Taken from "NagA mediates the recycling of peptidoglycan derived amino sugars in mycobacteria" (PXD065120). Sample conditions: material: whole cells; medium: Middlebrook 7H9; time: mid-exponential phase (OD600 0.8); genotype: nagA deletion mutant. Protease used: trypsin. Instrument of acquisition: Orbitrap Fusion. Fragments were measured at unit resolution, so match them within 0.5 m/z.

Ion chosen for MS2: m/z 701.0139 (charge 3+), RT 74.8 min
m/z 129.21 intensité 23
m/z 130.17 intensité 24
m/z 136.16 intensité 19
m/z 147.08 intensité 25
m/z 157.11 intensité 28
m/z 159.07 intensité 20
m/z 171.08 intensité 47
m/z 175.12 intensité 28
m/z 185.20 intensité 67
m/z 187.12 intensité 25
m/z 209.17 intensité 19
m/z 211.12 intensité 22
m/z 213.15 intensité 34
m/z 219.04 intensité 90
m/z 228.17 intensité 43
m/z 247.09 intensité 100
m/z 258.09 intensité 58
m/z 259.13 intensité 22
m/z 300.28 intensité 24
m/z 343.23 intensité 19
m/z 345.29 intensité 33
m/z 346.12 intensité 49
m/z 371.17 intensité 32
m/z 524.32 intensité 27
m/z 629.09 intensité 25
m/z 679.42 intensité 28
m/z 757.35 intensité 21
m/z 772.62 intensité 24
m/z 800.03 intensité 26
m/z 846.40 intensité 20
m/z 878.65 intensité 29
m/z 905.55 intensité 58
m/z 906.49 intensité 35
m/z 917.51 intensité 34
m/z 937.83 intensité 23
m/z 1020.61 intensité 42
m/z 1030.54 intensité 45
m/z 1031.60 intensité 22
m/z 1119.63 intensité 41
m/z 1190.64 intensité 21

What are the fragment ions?
147.08: y1, 159.07: y3²⁺, 679.42: y7, 905.55: y9, 1020.61: y10, 1119.63: y11, 629.09: y12²⁺, 772.62: y15²⁺, 878.65: y17²⁺, 247.09: b2, 346.12: b3, 129.21: y1-H2O, 130.17: y1-NH3, 228.17: y2-H2O, 300.28: y3-NH3, 219.04: a2, 906.49: y9 M+1

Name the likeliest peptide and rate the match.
{"DMVIVADTHVDPEFGTGAVK": "near certain, 99%"}